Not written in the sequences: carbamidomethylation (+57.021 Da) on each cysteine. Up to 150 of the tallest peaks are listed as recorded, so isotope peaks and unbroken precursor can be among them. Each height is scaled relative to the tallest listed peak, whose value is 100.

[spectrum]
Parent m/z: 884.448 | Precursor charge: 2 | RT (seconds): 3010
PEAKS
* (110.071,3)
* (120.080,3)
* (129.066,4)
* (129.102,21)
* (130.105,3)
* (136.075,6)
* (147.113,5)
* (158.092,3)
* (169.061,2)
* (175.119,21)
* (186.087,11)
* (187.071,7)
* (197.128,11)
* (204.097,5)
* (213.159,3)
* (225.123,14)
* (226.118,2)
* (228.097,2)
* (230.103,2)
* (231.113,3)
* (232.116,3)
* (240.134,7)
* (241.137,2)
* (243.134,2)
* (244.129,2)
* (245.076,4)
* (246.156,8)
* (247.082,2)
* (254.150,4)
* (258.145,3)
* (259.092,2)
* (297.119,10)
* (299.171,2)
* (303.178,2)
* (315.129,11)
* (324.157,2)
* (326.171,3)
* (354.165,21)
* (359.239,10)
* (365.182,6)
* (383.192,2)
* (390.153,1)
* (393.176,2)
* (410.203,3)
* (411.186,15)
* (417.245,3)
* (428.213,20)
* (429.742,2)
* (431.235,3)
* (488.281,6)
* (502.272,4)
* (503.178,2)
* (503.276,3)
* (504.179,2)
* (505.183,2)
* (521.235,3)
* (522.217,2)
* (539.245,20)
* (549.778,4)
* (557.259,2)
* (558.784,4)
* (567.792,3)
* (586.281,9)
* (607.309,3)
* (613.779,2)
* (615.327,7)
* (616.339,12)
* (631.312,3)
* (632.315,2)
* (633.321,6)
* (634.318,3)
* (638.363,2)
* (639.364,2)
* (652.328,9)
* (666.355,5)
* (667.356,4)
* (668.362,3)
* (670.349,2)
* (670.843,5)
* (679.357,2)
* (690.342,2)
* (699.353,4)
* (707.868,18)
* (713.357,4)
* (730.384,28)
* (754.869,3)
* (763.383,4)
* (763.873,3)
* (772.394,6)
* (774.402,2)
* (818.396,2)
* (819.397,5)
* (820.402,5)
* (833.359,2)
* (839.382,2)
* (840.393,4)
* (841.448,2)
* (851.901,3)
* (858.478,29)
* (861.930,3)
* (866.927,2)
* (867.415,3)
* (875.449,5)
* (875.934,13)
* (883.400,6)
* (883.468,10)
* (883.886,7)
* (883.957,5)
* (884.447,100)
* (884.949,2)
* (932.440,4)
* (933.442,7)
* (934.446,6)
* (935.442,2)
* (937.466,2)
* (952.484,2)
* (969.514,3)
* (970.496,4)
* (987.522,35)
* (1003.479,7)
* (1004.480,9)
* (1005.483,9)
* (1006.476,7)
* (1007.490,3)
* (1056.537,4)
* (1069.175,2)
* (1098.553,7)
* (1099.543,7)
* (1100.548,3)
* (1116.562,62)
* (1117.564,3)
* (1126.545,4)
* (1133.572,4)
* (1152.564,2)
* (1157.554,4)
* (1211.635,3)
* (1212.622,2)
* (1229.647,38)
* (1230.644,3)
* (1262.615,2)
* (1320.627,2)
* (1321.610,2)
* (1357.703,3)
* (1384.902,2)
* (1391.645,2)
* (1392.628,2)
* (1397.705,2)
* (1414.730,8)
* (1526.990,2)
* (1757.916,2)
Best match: (pyro)-QLEGQLEEKNQELAR [99%]
Calculated monoisotopic mass: 1766.8799 Da
From protein: Liprin-alpha-4 (PPFIA4, O75335)
Protein positions: 394-408
Species: Homo sapiens
Measured neutral mass: 1766.881 Da
Residues the ladder does not order: Q1-L2
Assignments:
158.092,y1-NH3
169.061,internal EG-H2O
175.119,y1
186.087,internal GQ
187.071,internal EG
197.128,a2
225.123,b2
240.134,internal EK-H2O
241.137,internal EK-H2O isotope
243.134,internal LE
246.156,y2
258.145,internal EK
259.092,internal EE
297.119,internal EGQ-H2O
299.171,internal GQL
315.129,internal EGQ
326.171,a3
354.165,b3
359.239,y3
383.192,a4
393.176,b4-H2O
411.186,b4
428.213,internal LEGQ
429.742,y7(2+)
488.281,y4
521.235,b5-H2O
522.217,b5-NH3
539.245,b5
549.778,y9-H2O(2+)
558.784,y9(2+)
615.327,y10(2+)
616.339,y5
652.328,b6
670.349,y11-H2O(2+)
670.843,y11-NH3(2+)
679.357,y11(2+)
699.353,y12-NH3(2+)
707.868,y12(2+)
713.357,y6-NH3
730.384,y6
763.383,y13-H2O(2+)
763.873,y13-NH3(2+)
772.394,y13(2+)
841.448,y7-NH3
858.478,y7
875.934,parent-NH3(2+)
884.447,parent(2+)
884.949,parent(2+) isotope
969.514,y8-H2O
970.496,y8-NH3
987.522,y8
1098.553,y9-H2O
1099.543,y9-NH3
1100.548,y9-NH3 isotope
1116.562,y9
1117.564,y9 isotope
1211.635,y10-H2O
1212.622,y10-NH3
1229.647,y10
1230.644,y10 isotope
1357.703,y11
1391.645,b12-H2O
1392.628,b12-NH3
1397.705,y12-NH3
1414.730,y12

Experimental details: Sample origin: Homo sapiens. enzyme=trypsin. The experiment used HCD for fragmentation.